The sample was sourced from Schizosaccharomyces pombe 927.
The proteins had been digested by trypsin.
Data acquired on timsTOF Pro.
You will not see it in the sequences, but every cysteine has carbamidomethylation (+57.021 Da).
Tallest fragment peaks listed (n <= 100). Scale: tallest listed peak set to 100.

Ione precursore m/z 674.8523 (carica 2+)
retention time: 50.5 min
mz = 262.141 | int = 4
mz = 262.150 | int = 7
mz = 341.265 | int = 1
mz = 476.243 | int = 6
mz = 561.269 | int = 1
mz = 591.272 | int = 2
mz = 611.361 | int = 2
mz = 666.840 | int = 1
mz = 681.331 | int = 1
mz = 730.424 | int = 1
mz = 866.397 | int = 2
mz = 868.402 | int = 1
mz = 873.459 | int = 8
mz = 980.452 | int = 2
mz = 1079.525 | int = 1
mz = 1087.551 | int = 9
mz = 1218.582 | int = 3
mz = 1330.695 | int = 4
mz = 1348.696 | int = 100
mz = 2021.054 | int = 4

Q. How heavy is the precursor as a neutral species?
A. 1347.690 Da, i.e. (m/z − 1.00728) × 2.

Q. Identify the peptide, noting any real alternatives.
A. LRVNQFDVDSR, near certain

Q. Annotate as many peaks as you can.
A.
262.150,y(2)
341.265,a(3)
476.243,y(4)
591.272,y(5)
611.361,b(5)
866.397,y(7)
873.459,b(7)
1087.551,b(9)
1218.582,y(10)-NH3
1348.696,parent

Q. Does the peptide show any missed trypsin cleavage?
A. 1, on the C-terminal side of R2.

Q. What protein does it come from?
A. Protein lsd90 (lsd90, A9ZLL8), residues 444 to 454.

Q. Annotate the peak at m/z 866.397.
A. m/z 866.397 = y(7); the last 7 residues (QFDVDSR), charge 1+.